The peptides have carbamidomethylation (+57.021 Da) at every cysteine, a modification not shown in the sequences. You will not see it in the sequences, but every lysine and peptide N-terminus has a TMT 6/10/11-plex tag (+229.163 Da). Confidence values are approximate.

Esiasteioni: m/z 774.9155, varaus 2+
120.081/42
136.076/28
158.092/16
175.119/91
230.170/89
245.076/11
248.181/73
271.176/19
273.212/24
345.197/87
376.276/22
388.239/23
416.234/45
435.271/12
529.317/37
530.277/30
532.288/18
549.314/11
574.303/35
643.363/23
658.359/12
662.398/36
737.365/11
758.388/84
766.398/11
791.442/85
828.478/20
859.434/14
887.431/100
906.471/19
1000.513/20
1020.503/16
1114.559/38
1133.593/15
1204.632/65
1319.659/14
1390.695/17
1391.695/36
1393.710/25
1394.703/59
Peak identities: imm F (120.081) | y1-NH3 (158.092) | y1 (175.119) | whole tag (230.170) | int(DE) (245.076) | y2-NH3 (271.176) | b1 (345.197) | a2 (388.239) | b2 (416.234) | y3 (435.271) | b3 (529.317) | y4-NH3 (532.288) | y4 (549.314) | b4 (643.363) | y5 (662.398) | b5 (758.388) | p-NH3^2 (766.398) | y6 (791.442) | a6 (859.434) | b6 (887.431) | y7 (906.471) | b7 (1000.513) | y8 (1020.503) | b8 (1114.559) | y9 (1133.593) | y10 (1204.632)
Sequence: DALNDEINFLR
Assignment confidence: high, 99%
Close rivals: none in contention
Elemental formula: C65[13C]4H110N17[15N]O22; Calculated mass: 1547.8147 Da; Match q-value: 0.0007; Taxon: Homo sapiens; Termini: one end was not made by the enzyme; Residues whose order the peaks leave open: F9-L10

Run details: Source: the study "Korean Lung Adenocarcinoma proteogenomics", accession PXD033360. Sample origin: Homo sapiens. Sample details: material: lung tissue; clinical group: never-smoker lung adenocarcinoma without EGFR or ALK alteration; extract: tryptic peptides, high-pH reversed-phase fraction, global proteome; fraction: 5. Protein cleavage by trypsin. Fragmentation by HCD; spectra measured on Q Exactive.